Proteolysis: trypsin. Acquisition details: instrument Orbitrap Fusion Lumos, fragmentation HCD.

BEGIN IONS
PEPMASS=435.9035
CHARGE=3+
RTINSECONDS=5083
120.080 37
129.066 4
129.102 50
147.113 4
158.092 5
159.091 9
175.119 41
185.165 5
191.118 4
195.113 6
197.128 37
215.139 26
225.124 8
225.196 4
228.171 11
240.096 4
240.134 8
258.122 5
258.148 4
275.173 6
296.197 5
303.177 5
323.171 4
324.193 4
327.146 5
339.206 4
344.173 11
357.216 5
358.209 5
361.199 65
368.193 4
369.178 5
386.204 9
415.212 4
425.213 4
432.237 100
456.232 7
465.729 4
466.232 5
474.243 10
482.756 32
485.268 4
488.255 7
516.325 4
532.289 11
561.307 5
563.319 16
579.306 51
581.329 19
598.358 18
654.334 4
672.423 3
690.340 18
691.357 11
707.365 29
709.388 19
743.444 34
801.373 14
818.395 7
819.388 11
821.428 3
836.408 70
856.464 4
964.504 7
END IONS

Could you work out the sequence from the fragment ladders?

Since the precursor at m/z 435.9035 has charge 3+, its neutral mass is 1304.689 Da.

y-ion ladder, read starting at the C-terminus, from H2O plus a proton (19.018):
y1 175.119: +156.101 = R
y2 361.199: +186.080 = W
y3 432.237: +71.038 = A
y4 579.306: +147.069 = F
y5 707.365: +128.059 = Q
y6 836.408: +129.043 = E
y7 964.504: +128.096 = K
Delta mass, final y ion to intact peptide (MH+): 341.19 = residues left unassigned

Reading, N- to C-terminus: <341.19>KEQFAWR (unresolved stretches are given as masses).

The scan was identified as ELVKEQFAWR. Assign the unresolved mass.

ELV accounts for the 341.19 gap (calc. 341.195).
Total: 1304.688 Da calculated, 1304.689 Da from the precursor.

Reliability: 0.99
Ions assigned:
m/z 120.08: F immonium
m/z 158.09: y1-NH3
m/z 159.09: W immonium
m/z 175.12: y1
m/z 215.14: a2
m/z 225.12: b2-H2O
m/z 228.17: internal-VK
m/z 240.13: internal-KE-H2O
m/z 258.15: internal-KE
m/z 324.19: b3-H2O
m/z 339.21: internal-VKE-H2O
m/z 344.17: y2-NH3
m/z 357.22: internal-VKE
m/z 361.20: y2
m/z 368.19: internal-KEQ-H2O
m/z 386.20: internal-KEQ
m/z 415.21: y3-NH3
m/z 432.24: y3
m/z 474.24: y7-NH3(2+)
m/z 482.76: y7(2+)
m/z 532.29: y8(2+)
m/z 579.31: y4
m/z 581.33: b5-H2O
m/z 690.34: y5-NH3
m/z 707.37: y5
m/z 709.39: b6-H2O
m/z 818.40: y6-H2O
m/z 819.39: y6-NH3
m/z 836.41: y6
m/z 856.46: b7-H2O
m/z 964.50: y7